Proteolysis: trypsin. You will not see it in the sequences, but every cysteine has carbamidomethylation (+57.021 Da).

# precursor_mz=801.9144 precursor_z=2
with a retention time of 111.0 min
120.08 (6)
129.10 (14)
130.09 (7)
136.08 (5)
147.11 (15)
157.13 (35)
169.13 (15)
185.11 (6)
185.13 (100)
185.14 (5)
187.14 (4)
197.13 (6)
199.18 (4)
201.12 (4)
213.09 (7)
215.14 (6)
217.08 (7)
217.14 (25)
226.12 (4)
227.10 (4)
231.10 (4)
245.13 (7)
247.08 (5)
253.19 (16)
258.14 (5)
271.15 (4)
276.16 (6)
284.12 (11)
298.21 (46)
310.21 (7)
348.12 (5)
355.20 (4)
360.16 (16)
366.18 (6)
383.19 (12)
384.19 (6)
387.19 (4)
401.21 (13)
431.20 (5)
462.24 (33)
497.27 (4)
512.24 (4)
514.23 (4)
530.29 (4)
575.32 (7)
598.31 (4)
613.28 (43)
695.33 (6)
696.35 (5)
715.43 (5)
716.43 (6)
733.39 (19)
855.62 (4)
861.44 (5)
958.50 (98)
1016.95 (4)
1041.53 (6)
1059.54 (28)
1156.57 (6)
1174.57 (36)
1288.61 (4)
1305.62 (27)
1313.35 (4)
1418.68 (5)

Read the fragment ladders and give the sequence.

With a charge of 2+, the precursor at m/z 801.9144 amounts to 1601.814 Da as a neutral molecule.

The y ladder begins at 19.018 (water plus a proton) and is read from the C-terminus:
y1 147.11: +128.09 = K
y2 276.16: +129.05 = E
y3 462.24: +186.08 = W
y4 575.32: +113.08 = L/I
y6 733.39: +158.07 = tentatively A + S, or G + T, order unknown
y7 861.44: +128.05 = Q
y8 958.50: +97.06 = P
y9 1059.54: +101.04 = T
y10 1174.57: +115.03 = D
y11 1305.62: +131.05 = M
Remainder from the last y ion to MH+: 297.20 = an unresolved gap

Here is the b series, read from the N-terminus and starting from a proton (1.007):
b2 185.13: +184.12 = tentatively A + L/I, order unknown
b3 298.21: +113.08 = L/I

Result: [184.12 Da]LMDTPQ[158.07 Da]LWEK, incomplete where a mass is shown. L stands for leucine or isoleucine, which have the same mass.

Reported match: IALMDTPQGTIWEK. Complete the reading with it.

Gap 184.12 -> IA (184.121)
Gap 158.07 -> GT (158.069)
Whole peptide: calculated 1601.812 Da, measured 1601.814.

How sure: 99%
Fragment annotation:
129.10 y1-H2O
130.09 y1-NH3
147.11 y1
157.13 a2
185.13 b2
187.14 internal TI-CO
197.13 internal TI-H2O
215.14 internal TI
217.08 internal DT
217.14 internal LM-CO
226.12 internal PQ
245.13 internal LM
247.08 internal MD
258.14 y2-H2O
276.16 y2
298.21 b3
348.12 internal MDT
360.16 internal LMD
384.19 internal TPQG
431.20 internal ALMD
462.24 y3
497.27 internal PQGTI
575.32 y4
733.39 y6
861.44 y7
958.50 y8
1041.53 y9-H2O
1059.54 y9
1156.57 y10-H2O
1174.57 y10
1288.61 y11-NH3
1305.62 y11
1418.68 y12